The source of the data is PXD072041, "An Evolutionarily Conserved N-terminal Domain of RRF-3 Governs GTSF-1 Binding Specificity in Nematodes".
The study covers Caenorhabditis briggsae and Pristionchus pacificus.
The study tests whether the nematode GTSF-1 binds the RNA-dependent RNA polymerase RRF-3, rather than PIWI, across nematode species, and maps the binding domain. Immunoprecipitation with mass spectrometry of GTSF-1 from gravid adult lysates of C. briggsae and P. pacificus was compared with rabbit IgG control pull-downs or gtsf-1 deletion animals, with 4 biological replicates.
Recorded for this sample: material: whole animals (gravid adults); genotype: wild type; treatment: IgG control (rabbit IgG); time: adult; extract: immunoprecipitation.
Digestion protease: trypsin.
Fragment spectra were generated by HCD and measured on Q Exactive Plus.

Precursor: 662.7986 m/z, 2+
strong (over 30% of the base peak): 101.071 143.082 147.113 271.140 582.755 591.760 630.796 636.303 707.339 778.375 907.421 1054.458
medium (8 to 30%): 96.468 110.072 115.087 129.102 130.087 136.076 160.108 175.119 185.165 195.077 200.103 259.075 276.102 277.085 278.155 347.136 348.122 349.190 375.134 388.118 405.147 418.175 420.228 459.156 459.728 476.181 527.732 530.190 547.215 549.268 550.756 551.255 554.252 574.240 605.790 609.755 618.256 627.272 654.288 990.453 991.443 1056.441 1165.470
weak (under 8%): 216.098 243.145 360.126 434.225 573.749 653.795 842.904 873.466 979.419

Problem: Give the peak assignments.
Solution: [(101.071, "Q immonium"), (115.087, "a2"), (129.102, "y1-H2O"), (130.087, "y1-NH3"), (143.082, "b2"), (147.113, "y1"), (200.103, "internal-AQ"), (243.145, "a3"), (259.075, "internal-M[Oxidation]E-H2O"), (271.140, "b3"), (276.102, "internal-QM[Oxidation]"), (277.085, "internal-M[Oxidation]E"), (278.155, "y2"), (347.136, "internal-AQM[Oxidation]"), (348.122, "internal-M[Oxidation]EA"), (349.190, "y3"), (405.147, "internal-QM[Oxidation]E"), (418.175, "b4"), (420.228, "y4"), (476.181, "internal-AQM[Oxidation]E"), (527.732, "y10++"), (530.190, "b5-NH3"), (547.215, "b5"), (549.268, "y5"), (582.755, "y11-H2O++"), (591.760, "y11++"), (618.256, "b6"), (630.796, "precursor-CH4SO++"), (636.303, "y6"), (653.795, "precursor-H2O++"), (654.288, "precursor-NH3++"), (707.339, "y7"), (778.375, "y8"), (907.421, "y9"), (990.453, "y10-CH4SO"), (1054.458, "y10")]

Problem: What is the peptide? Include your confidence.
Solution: AAQM[Oxidation]EAASEAAMK, probability 99%

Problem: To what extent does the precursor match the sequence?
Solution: Calculated m/z 662.7972 implies an error of +2.1 ppm.